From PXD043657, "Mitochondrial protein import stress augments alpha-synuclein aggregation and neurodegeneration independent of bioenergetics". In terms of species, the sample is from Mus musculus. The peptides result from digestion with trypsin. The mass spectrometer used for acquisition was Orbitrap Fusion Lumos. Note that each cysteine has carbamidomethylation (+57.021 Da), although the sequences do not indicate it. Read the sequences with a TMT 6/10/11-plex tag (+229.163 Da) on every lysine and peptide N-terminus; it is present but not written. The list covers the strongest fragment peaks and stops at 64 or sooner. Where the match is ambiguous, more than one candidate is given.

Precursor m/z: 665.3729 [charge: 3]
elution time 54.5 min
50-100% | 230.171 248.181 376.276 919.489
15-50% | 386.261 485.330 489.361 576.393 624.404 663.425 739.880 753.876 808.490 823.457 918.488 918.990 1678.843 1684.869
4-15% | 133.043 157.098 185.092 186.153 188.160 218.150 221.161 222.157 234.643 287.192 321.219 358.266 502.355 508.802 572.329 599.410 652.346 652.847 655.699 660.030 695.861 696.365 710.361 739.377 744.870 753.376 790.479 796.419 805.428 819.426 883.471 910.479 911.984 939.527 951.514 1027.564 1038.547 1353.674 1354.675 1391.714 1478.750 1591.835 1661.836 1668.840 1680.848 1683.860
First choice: GVVRPSMSQCSSLK
Estimated probability: 0.99
Also possible: none in contention
Mods: only the fixed ones | Monoisotopic mass: 1993.0854 Da | Precursor mass error: +5.7 ppm | Matched intensity: 45% | Backbone bonds with an ion: 11 of 13 | From protein: IQ motif and SEC7 domain-containing protein 1 (Iqsec1, Q8R0S2) | Position in protein: 879-892 | Neutral mass: 1993.097 Da
Annotation: 230.171: intact tag | 376.276: y1 | 624.404: b4-NH3 | 386.261: b2 | 485.330: b3 | 489.361: y2 | 663.425: y4 | 823.457: y5 | 576.393: y3 | 808.490: b6-NH3 | 287.192: b1 | 321.219: b4++ | 753.376: b12++ | 358.266: a2 | 1354.675: y10 isotope | 133.043: immonium C(cam) | 1038.547: y7 | 939.527: b7-NH3 | 1353.674: y10 | 951.514: y6 | 796.419: y12-NH3++